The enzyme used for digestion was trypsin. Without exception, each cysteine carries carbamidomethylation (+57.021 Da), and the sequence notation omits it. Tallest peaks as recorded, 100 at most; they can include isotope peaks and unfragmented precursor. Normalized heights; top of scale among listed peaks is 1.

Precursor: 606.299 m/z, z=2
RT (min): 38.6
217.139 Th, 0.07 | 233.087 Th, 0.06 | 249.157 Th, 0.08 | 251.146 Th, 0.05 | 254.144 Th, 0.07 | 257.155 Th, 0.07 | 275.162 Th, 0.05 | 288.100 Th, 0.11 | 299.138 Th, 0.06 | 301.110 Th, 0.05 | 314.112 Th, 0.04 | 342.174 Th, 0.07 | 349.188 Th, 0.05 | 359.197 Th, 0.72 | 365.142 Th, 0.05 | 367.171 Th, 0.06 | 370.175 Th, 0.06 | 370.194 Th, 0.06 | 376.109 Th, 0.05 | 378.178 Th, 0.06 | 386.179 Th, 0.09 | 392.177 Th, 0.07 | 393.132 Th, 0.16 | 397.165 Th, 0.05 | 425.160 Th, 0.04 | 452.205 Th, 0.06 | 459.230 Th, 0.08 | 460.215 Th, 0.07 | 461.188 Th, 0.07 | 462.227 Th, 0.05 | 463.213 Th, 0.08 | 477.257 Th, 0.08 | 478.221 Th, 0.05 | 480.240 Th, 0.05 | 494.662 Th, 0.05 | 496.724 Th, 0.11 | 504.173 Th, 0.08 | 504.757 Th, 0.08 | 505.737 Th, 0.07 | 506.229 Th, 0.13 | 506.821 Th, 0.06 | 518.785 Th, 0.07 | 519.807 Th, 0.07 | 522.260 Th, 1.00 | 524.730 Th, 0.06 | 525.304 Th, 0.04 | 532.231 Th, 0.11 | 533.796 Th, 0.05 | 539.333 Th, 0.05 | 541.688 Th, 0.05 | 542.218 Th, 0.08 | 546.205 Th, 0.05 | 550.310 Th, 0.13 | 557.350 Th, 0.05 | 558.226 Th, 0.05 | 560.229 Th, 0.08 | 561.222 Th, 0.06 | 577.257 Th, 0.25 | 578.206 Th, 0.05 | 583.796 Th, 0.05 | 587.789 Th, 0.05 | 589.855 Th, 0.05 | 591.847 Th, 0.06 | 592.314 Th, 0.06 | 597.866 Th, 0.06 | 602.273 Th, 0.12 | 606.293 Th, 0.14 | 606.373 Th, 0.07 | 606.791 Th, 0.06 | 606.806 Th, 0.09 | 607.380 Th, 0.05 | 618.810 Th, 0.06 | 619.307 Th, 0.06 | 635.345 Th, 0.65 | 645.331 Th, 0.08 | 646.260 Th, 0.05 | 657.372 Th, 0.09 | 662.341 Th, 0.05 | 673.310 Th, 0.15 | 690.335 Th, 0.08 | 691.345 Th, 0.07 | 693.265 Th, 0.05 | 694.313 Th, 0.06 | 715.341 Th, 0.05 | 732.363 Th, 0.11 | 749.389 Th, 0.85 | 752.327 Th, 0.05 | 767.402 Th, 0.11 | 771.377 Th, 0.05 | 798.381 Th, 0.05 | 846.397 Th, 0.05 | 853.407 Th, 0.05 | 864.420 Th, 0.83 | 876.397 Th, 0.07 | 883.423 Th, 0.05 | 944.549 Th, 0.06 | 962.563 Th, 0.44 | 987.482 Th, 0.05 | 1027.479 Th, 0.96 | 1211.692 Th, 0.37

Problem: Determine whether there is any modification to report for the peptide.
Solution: No.

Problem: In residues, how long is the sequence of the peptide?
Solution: The peptide is 10 residues long.

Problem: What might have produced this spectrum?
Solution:
1) ALYDNLYPSR	99%

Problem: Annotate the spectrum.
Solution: y3-NH3 at 342.174, y3 at 359.197, internal LYD at 392.177, b4 at 463.213, y8-NH3++ at 505.737, y4 at 522.260, b5-NH3 at 560.229, b5 at 577.257, y5 at 635.345, a6 at 662.341, b6-NH3 at 673.310, b6 at 690.335, y6-NH3 at 732.363, y6 at 749.389, y7-H2O at 846.397, b7 at 853.407, y7 at 864.420, y8 at 1027.479

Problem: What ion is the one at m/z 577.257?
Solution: Ion: b5. m/z: 577.257. Corresponds to the first 5 residues (ALYDN), charge 1+.